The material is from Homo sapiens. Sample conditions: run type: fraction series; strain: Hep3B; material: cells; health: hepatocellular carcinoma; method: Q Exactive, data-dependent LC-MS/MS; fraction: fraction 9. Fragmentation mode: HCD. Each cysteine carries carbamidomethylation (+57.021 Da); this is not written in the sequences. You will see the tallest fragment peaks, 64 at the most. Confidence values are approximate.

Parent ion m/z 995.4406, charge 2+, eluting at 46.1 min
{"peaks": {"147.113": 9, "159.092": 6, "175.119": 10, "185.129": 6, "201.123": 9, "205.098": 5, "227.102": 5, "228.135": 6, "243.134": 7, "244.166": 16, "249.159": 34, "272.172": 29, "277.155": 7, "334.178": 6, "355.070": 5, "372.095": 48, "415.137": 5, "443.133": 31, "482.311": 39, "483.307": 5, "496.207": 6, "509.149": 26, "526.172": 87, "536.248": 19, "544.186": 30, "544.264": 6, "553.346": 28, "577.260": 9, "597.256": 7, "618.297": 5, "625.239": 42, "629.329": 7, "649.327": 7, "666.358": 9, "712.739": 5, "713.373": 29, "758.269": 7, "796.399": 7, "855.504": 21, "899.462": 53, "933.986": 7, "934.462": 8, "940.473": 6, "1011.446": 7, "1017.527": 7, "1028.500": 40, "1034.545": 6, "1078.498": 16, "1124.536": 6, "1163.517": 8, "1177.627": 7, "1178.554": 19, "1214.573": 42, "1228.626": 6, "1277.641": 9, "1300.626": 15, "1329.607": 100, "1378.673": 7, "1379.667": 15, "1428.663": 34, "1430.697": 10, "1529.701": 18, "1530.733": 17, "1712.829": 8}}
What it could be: {"CNNATVDWEWCAPLPR via the M+1 peak": 0.90}
Mods: only the fixed ones; Chemical formula: C86H125N25O26S2; Explained intensity: 50%; Stretches of unproven order: C1-A4, P13-L14
Fragment ions: 1329.607 y10, 899.462 y7, 372.095 b3-NH3, 1214.573 y9, 1028.500 y8, 482.311 y4, 1428.663 y11, 443.133 b4-NH3, 544.186 b5-NH3, 713.373 y6, 272.172 y2, 553.346 y5, 1529.701 y12, 175.119 y1, 201.123 internal TV, 758.269 b7-NH3, 159.092 immonium W